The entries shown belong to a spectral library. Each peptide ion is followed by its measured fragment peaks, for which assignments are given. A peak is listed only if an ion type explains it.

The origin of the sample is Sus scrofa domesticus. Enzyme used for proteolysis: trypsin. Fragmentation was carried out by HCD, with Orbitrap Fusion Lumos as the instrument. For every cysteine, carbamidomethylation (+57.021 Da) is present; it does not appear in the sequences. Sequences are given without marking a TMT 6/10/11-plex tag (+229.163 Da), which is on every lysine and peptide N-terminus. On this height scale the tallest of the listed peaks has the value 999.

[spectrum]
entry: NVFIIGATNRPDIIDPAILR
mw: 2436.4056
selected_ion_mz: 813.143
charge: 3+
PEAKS
[120.081, 48] <imm. F>
[141.102, 38] <internal PA-CO>
[158.092, 42] <y1-NH3+>
[169.097, 110] <internal PA>
[175.119, 248] <y1+>
[213.087, 54] <internal PD>
[216.098, 39] <internal TN>
[230.170, 389] <cleaved tag>
[271.176, 65] <y2-NH3+>
[282.181, 117] <internal PAI>
[288.203, 34] <y2+>
[316.218, 67] <a1+>
[344.213, 212] <b1+>
[395.265, 28] <internal PAIL>
[415.286, 117] <a2+>
[443.281, 182] <b2+>
[552.350, 72] <y5-NH3+>
[562.356, 32] <a3+>
[569.376, 999] <y5+>
[590.350, 246] <b3+>
[675.439, 27] <a4+>
[703.434, 167] <b4+>
[764.427, 63] <b12++>
[816.517, 56] <b5+>
[873.532, 55] <b6+>
[910.570, 42] <y8+>
[935.024, 70] <b15++>
[1122.651, 37] <y10+>
[1123.651, 41] <y10+ M+1>
Probability correct: 0.99

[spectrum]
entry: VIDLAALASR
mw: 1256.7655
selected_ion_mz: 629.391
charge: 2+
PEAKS
[158.092, 47] <y1-NH3+>
[175.119, 152] <y1+>
[230.170, 999] <cleaved tag>
[245.124, 25] <y2-NH3+>
[256.165, 25] <internal LAA>
[301.244, 83] <a1+>
[329.239, 102] <b1+>
[442.323, 41] <b2+>
[557.351, 135] <b3+>
[670.434, 75] <b4+>
[701.430, 172] <y7+>
[741.471, 121] <b5+>
[812.508, 152] <b6+>
[816.457, 46] <y8+>
[925.593, 25] <b7+>
[929.541, 77] <y9+>
Probability correct: 0.99